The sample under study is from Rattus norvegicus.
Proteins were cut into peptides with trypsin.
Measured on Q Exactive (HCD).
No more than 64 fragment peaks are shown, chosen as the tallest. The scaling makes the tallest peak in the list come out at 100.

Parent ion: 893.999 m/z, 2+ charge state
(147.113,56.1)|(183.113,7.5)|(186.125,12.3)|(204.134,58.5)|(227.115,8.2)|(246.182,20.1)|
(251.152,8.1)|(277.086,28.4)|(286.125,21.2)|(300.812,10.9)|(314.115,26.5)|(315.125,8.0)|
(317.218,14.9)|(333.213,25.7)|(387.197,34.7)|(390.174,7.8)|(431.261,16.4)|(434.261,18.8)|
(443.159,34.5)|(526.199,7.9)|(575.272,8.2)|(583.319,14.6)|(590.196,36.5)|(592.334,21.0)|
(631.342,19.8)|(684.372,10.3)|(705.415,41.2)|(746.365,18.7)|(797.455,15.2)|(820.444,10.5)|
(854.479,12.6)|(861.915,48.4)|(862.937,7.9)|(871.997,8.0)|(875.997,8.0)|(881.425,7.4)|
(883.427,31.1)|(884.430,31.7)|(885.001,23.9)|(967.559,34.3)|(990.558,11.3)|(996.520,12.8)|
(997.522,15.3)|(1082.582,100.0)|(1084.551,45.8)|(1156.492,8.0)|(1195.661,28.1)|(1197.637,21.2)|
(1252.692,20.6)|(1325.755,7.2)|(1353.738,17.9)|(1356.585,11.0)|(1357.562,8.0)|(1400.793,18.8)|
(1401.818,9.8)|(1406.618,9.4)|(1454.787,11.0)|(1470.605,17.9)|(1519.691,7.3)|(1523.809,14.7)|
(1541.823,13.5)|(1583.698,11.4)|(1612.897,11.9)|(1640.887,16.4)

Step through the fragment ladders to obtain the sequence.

Precursor record: m/z 893.999 | charge 2+ | neutral mass 1785.983 Da.

The y series is read from the C-terminus and starts from water plus a proton (19.018):
y1 147.113: +128.095 = K
y2 246.182: +99.069 = V
y3 333.213: +87.031 = S
y4 434.261: +101.048 = T
y6 592.334: +158.073 = a gap that may be A + S, or G + T (this step gives no order)
y7 705.415: +113.081 = L/I
y8 820.444: +115.029 = D
y10 990.558: +170.114 = a gap that may be A + V, or G + L/I (this step gives no order)
y(n) 1400.793: +410.235 = an unassigned stretch
MH+ - last y ion: 386.20 = an unassigned stretch

Reading the b ions from the N-terminus, with a proton (1.007) as the start:
b(n) 387.197: +386.190 = an unassigned stretch
b(n) 583.319: +196.122 = a gap that may be P + V (this step gives no order)
b(n) 684.372: +101.053 = T
b(n) 797.455: +113.083 = L/I
b(n) 854.479: +57.024 = G
b(n) 967.559: +113.080 = L/I
b(n) 1082.582: +115.023 = D
b(n) 1195.661: +113.079 = L/I
b(n) 1252.692: +57.031 = G
b(n) 1353.738: +101.046 = T
b(n) 1454.787: +101.049 = T
b(n) 1541.823: +87.036 = S
b(n) 1640.887: +99.064 = V
What remains between the final b ion and the whole peptide (MH+, less water)? 128.09 = K

What the steps support is [gap 386.190][gap 196.122]TLGLDLGTTSVK; they leave the rest open. Read L as L or I.

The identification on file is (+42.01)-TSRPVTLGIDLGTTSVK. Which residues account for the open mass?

The gap of 386.190 is (+42.01)-TSR, calculated 386.191.
The gap of 196.122 is PV, calculated 196.121.
Whole peptide: calculated 1785.984 Da, measured 1785.983.

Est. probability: 99%
What each peak is: y_1 at 147.113, y_2 at 246.182, y_3 at 333.213, y_4 at 434.261, y_6 at 592.334, y_7 at 705.415, y_8 at 820.444, y_10 at 990.558, y_14 at 1400.793, b_3 at 387.197, b_5 at 583.319, b_6 at 684.372, b_7 at 797.455, b_8 at 854.479, b_9 at 967.559, b_10 at 1082.582, b_11 at 1195.661, b_12 at 1252.692, b_13 at 1353.738, b_14 at 1454.787, b_15 at 1541.823, b_16 at 1640.887, b_15-H2O at 1523.809, a_16 at 1612.897, prec-H2O²⁺ at 885.001